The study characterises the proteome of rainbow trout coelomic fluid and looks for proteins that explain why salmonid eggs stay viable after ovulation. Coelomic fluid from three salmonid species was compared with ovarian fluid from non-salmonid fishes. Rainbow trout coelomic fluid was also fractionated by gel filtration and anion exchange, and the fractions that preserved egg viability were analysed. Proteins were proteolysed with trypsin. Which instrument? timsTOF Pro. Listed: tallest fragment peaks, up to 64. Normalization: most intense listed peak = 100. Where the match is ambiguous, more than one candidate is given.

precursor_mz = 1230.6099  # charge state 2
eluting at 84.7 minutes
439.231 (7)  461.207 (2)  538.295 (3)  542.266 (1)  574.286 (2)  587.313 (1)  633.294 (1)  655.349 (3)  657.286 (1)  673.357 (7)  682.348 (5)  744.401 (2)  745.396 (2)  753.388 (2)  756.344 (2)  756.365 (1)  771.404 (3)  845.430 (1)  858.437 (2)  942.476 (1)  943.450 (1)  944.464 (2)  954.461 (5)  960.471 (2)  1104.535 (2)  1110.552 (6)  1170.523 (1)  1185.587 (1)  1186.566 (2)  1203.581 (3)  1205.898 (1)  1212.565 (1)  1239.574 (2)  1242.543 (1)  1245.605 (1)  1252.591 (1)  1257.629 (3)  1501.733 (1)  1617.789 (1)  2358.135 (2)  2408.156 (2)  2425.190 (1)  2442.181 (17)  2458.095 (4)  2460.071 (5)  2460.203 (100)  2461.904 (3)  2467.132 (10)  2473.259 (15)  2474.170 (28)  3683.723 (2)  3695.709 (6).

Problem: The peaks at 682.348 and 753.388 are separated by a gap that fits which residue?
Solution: The difference is 71.040, which corresponds to alanine (A), residue mass 71.037.

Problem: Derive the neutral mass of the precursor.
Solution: The value is 2459.205 Da, the product of (m/z − 1.00728) and 2.

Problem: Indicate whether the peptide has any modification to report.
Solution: No, nothing to report.

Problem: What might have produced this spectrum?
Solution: LSMIEVATDGSVFGVNSAGSVYTR - 98%

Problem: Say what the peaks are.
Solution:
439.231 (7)[y_3+]  461.207 (2)[none]  538.295 (3)[y_4+]  542.266 (1)[none]  574.286 (2)[b_5+]  587.313 (1)[none]  633.294 (1)[none]  655.349 (3)[b_6-H2O+]  657.286 (1)[none]  673.357 (7)[b_6+]  682.348 (5)[y_6+]  744.401 (2)[b_7+]  745.396 (2)[none]  753.388 (2)[y_7+]  756.344 (2)[none]  756.365 (1)[none]  771.404 (3)[none]  845.430 (1)[b_8+]  858.437 (2)[none]  942.476 (1)[b_9-H2O+]  943.450 (1)[none]  944.464 (2)[none]  954.461 (5)[y_9+]  960.471 (2)[b_9+]  1104.535 (2)[b_11+]  1110.552 (6)[y_11+]  1170.523 (1)[none]  1185.587 (1)[b_12-H2O+]  1186.566 (2)[none]  1203.581 (3)[b_12+]  1205.898 (1)[none]  1212.565 (1)[none]  1239.574 (2)[none]  1242.543 (1)[none]  1245.605 (1)[none]  1252.591 (1)[none]  1257.629 (3)[y_12+]  1501.733 (1)[none]  1617.789 (1)[none]  2358.135 (2)[none]  2408.156 (2)[none]  2425.190 (1)[none]  2442.181 (17)[none]  2458.095 (4)[none]  2460.071 (5)[none]  2460.203 (100)[precursor+]  2461.904 (3)[none]  2467.132 (10)[none]  2473.259 (15)[none]  2474.170 (28)[none]  3683.723 (2)[none]  3695.709 (6)[none].